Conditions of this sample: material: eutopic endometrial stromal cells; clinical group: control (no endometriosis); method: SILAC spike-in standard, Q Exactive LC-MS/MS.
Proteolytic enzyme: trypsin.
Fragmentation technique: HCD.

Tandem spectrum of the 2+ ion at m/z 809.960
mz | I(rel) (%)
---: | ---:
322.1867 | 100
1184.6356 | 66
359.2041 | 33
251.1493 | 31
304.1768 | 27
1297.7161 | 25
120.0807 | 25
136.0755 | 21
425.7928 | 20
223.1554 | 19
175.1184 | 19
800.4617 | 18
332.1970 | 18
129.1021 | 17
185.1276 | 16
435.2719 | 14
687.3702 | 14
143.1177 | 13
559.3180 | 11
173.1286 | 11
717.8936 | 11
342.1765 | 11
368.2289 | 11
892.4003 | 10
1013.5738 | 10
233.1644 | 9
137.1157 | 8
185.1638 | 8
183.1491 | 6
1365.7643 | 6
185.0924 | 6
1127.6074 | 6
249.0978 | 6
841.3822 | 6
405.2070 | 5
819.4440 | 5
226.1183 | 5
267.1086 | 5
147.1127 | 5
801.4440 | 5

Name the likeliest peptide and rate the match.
{"ALHLGNNVLQSLPSR": "99%"}

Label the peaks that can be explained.
322.1867 = b3, 1184.6356 = y11, 359.2041 = y3, 251.1493 = int(LH), 304.1768 = b3-H2O, 1297.7161 = y12, 223.1554 = int(LH-CO), 175.1184 = y1, 800.4617 = y7, 185.1276 = b2, 435.2719 = b4, 687.3702 = y6, 559.3180 = y5, 717.8936 = y13++, 342.1765 = y3-NH3, 1013.5738 = y9, 185.0924 = int(PS), 1127.6074 = y10, 819.4440 = b8, 801.4440 = precursor-NH3++

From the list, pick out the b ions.
b2, b3, b4 and b8.

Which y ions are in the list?
y1, y3, y5, y6, y7, y9, y10, y11, y12 and y13.

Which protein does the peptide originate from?
Volume-regulated anion channel subunit LRRC8A (LRRC8A, Q8IWT6), residues 735 to 749.

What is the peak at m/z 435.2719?
m/z 435.2719: b4, the first 4 residues (ALHL), charge 1+.